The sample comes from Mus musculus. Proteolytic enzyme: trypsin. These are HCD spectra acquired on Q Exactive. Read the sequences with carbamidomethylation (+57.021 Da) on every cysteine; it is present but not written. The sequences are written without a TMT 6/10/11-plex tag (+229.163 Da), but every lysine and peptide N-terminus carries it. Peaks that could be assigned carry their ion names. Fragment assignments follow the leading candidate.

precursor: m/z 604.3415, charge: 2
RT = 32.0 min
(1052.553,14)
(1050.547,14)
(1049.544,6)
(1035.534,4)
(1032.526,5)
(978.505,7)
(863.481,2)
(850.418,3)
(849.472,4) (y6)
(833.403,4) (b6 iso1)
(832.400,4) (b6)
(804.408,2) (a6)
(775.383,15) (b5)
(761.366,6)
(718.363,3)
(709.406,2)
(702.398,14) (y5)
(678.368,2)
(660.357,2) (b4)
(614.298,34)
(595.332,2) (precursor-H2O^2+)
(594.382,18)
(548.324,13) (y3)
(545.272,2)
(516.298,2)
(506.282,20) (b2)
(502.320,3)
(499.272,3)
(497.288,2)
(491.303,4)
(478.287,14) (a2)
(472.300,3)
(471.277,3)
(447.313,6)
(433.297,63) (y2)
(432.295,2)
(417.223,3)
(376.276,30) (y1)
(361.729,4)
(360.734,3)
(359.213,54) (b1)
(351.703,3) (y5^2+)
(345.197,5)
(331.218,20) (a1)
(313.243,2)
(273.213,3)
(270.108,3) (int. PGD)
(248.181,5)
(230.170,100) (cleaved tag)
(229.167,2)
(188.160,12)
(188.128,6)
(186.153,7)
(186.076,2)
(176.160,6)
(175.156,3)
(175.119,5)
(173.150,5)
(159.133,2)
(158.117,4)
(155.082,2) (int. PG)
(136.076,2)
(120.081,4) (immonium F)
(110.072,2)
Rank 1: EFPGDGK
Estimated probability: 95%
Molecular formula: C49[13C]8H88N10[15N]2O16 | Calculated mass: 1206.6650 Da | Share of listed intensity explained: 62% | Backbone bonds with an ion: 5 of 6 | From protein: Synemin (Synm, Q70IV5) | Organism: Mus musculus | Measured neutral mass: 1206.668 Da | Stretches of unproven order: P3-G4